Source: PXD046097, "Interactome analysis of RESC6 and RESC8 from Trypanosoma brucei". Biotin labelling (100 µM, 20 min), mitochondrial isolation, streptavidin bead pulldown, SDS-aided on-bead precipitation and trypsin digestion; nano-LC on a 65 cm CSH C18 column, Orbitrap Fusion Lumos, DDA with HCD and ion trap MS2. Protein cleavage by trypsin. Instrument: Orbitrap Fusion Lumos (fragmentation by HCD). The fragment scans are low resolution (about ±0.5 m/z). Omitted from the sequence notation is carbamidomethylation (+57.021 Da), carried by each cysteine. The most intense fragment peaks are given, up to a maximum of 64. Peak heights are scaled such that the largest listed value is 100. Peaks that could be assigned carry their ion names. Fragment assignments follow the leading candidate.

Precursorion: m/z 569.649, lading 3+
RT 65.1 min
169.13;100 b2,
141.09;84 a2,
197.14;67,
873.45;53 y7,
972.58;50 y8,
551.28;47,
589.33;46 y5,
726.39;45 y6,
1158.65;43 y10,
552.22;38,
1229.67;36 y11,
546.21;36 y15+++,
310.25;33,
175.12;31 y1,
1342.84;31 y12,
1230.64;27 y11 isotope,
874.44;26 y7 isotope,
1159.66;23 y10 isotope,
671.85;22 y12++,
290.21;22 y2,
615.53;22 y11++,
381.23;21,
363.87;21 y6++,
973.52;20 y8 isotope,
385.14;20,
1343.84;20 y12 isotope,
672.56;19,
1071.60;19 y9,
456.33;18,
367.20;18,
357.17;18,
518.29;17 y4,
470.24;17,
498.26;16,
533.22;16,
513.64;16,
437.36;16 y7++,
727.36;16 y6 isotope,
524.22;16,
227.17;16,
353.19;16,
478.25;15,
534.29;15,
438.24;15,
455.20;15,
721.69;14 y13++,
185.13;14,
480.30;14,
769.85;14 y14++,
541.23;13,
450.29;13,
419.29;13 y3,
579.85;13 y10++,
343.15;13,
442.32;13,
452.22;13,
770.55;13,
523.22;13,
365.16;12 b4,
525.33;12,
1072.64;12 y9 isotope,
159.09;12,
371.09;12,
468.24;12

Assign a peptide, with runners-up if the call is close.
APPVLASVVFHAVEDR
Reliability: 0.99

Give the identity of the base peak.
The annotation at m/z 169.13 is b2, which stands for the first 2 residues (AP), charge 1+.

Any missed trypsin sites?
No missed cleavages.